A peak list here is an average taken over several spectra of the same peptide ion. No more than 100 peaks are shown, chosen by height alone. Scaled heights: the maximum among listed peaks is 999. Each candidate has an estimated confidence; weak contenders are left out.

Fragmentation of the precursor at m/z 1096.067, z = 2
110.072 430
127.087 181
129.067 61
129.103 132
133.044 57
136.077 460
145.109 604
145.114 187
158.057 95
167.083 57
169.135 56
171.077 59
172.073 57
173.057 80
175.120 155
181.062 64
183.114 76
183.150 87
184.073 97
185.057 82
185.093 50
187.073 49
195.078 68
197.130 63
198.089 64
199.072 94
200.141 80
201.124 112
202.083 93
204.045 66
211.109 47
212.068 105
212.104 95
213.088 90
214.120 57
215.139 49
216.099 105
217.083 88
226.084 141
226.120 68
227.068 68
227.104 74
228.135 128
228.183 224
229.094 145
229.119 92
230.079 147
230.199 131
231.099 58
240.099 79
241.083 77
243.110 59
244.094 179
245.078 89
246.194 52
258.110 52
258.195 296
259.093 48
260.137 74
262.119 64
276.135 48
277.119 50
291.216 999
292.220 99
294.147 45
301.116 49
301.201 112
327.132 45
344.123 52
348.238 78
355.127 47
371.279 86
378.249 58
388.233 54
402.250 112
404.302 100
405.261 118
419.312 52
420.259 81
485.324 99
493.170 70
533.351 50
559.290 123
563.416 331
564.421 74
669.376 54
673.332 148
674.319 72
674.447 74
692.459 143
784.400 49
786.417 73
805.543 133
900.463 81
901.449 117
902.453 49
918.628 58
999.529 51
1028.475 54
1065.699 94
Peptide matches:
1) [iTRAQ4plex]-IINS[Phospho]DDEDFLLEK[iTRAQ4plex]K[iTRAQ4plex], near certain
Formula: C86[13C]9H156N20[15N]3O33P | Intensity explained: 30% | Backbone bonds with an ion: 9 of 13
Ion assignments: 291.22: y1; 145.11: cleaved tag; 563.42: y2; 258.20: b1; 692.46: y3; 805.54: y4; 230.20: a1; 292.22: y1 13C; 485.32: b3; 1065.70: y6; 371.28: b2; 564.42: y2 13C; 674.45: y3-H2O; 918.63: y5; 669.38: b5-H3PO4; 1028.48: b8-H3PO4; 784.40: b6-H3PO4

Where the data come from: The sample was sourced from Plasmodium falciparum. These are HCD spectra.